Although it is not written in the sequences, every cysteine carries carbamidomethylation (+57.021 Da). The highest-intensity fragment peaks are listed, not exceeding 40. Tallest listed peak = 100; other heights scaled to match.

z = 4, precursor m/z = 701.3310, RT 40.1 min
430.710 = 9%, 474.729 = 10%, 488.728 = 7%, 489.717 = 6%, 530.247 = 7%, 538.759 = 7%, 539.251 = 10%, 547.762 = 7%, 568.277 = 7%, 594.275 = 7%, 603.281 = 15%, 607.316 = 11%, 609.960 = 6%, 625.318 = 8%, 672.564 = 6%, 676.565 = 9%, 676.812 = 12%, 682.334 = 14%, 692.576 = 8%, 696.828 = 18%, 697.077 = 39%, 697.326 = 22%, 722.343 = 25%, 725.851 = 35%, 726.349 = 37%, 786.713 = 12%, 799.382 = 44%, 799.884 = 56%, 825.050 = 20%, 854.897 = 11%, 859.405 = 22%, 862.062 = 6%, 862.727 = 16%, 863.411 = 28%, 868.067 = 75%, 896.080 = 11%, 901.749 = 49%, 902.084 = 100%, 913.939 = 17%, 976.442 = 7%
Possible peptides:
- VTEDNRNFTQFSDLYIHN[Deamidated]GDFLR: almost certain
Elemental formula: C124H180N34O41 | Monoisotopic mass: 2801.3045 Da | Error: -3.4 ppm | Backbone bonds with an ion: 13 of 22 | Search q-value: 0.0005 | Precursor neutral mass: 2801.295 Da | Residues the ladder does not order: N5-F8, D13-L14, Y15-I16, G19-R23
Annotated peaks:
430.710 = 9% (n/a), 474.729 = 10% (n/a), 488.728 = 7% (b8^2), 489.717 = 6% (n/a), 530.247 = 7% (b9-H2O^2), 538.759 = 7% (n/a), 539.251 = 10% (b9^2), 547.762 = 7% (n/a), 568.277 = 7% (y9^2), 594.275 = 7% (b10-H2O^2), 603.281 = 15% (b10^2), 607.316 = 11% (y5), 609.960 = 6% (n/a), 625.318 = 8% (n/a), 672.564 = 6% (n/a), 676.565 = 9% (y22^4), 676.812 = 12% (b11^2), 682.334 = 14% (y11^2), 692.576 = 8% (n/a), 696.828 = 18% (precursor-H2O^4), 697.077 = 39% (precursor-NH3^4), 697.326 = 22% (b6-H2O), 722.343 = 25% (y6), 725.851 = 35% (y12^2), 726.349 = 37% (y12^2 isotope), 786.713 = 12% (y19^3), 799.382 = 44% (y13^2), 799.884 = 56% (y13^2 isotope), 825.050 = 20% (y20^3), 854.897 = 11% (y14-NH3^2), 859.405 = 22% (y7), 862.062 = 6% (n/a), 862.727 = 16% (n/a), 863.411 = 28% (y14^2), 868.067 = 75% (y21^3), 896.080 = 11% (n/a), 901.749 = 49% (y22^3), 902.084 = 100% (y22^3 isotope), 913.939 = 17% (y15^2), 976.442 = 7% (b8)

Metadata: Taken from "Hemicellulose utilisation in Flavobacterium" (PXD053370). The sample was taken from Flavobacterium sp. F52. Conditions of this sample: strain: DSM2064 (UW101); material: whole cells; medium: minimal A medium with xyloglucan. Digestion was done with trypsin. The mass spectrometer was Orbitrap Fusion.